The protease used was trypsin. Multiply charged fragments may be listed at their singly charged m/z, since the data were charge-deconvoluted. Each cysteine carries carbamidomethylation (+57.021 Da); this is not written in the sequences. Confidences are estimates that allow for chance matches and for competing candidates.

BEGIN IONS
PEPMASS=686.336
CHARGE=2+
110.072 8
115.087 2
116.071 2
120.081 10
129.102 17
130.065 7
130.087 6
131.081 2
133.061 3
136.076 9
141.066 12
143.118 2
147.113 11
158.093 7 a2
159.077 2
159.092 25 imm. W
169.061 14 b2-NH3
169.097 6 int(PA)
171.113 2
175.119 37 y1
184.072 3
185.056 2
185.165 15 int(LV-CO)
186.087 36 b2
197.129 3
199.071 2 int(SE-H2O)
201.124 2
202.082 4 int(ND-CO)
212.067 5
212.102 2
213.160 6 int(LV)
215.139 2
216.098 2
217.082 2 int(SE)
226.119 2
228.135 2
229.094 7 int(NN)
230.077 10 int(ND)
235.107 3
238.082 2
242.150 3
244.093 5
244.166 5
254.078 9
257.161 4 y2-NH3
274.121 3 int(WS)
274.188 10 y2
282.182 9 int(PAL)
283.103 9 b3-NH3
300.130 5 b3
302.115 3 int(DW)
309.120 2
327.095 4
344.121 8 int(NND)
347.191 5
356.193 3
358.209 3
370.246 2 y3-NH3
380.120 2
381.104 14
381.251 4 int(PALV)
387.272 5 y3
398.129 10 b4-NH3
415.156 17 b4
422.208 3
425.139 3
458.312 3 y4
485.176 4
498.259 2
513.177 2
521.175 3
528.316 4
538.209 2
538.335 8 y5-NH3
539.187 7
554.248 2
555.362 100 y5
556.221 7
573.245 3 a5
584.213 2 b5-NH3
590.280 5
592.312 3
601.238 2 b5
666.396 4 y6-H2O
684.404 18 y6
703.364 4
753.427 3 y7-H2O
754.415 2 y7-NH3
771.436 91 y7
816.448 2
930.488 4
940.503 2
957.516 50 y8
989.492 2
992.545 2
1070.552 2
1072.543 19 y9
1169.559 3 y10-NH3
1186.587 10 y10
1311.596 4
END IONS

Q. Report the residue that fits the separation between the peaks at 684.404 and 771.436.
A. The two peaks differ by 87.032; this matches serine (S), residue mass 87.032.

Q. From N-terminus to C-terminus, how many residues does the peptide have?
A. Length: 12 residues.

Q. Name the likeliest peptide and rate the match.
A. ANNDWSEPALVR, 99%

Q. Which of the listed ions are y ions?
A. y1, y2, y3, y4, y5, y6, y7, y8, y9 and y10.